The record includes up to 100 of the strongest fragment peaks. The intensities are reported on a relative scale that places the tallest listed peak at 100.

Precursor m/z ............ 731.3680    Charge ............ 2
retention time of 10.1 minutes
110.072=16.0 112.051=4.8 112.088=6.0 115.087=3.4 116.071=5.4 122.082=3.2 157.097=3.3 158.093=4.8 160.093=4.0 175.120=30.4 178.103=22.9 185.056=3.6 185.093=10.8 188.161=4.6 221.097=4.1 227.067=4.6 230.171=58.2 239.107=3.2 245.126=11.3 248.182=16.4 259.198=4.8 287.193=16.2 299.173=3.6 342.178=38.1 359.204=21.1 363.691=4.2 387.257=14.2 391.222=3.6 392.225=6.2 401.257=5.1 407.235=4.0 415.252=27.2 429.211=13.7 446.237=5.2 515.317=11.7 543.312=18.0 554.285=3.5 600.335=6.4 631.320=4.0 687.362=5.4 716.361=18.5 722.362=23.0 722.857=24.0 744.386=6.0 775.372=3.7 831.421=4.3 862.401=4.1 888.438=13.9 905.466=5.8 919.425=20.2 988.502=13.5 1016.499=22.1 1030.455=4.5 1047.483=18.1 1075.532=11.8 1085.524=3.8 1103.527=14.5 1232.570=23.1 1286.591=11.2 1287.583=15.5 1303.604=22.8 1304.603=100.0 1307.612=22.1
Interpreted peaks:
y1 +R	175.120
y3 +PS	359.204
y4 +S	446.237
y6 +GQ	631.320
y8 +GS	775.372
y9 +S	862.401
y10 +G	919.425
y11 +Q	1047.483
b1 +[TMT6plex]-G	287.193
b2 +Q	415.252
b3 +Q	543.312
b4 +G	600.335
b5 +S	687.362
b6 +G	744.386
b7 +S	831.421
b8 +G	888.438
b9 +Q	1016.499
b10 +S	1103.527
y1-NH3	158.093
y2-NH3	245.126
y3-NH3	342.178
y4-NH3	429.211
y11-NH3	1030.455
b10-H2O	1085.524
a1	259.198
a2	387.257
a3	515.317
a9	988.502
a10	1075.532
precursor-H2O++	722.362
precursor-NH3++	722.857
internal-SP-CO	157.097
internal-SP	185.093
immonium R-NH3	112.088
intact tag	230.171
Matches:
- [TMT6plex]-GQQGSGSGQSPSR, 99%
Elemental formula: C54[13C]4H97N20[15N]O23 | Monoisotopic mass: 1460.7171 Da | Share of listed intensity explained: 59% | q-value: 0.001 | Protein: Hornerin (HRNR, Q86YZ3) | Precursor neutral mass: 1460.721 Da | Order not shown by the fragments: P11-S12

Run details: Species of origin: Mus musculus. The study asks how the depalmitoylation enzyme APT1 (Lypla1) shapes insulin secretion and β-cell failure in diabetes. Palmitoylated proteins were enriched by acyl-resin assisted capture from pancreatic islets of APT1 global knockout mice and profiled by TMT-labelled proteomics to find APT1 substrates, leading to Scamp1. Sample conditions: material: pancreatic islets; extract: acyl-RAC palmitoylated protein enrichment. The proteins underwent trypsin digestion. MS instrument: Q Exactive HF.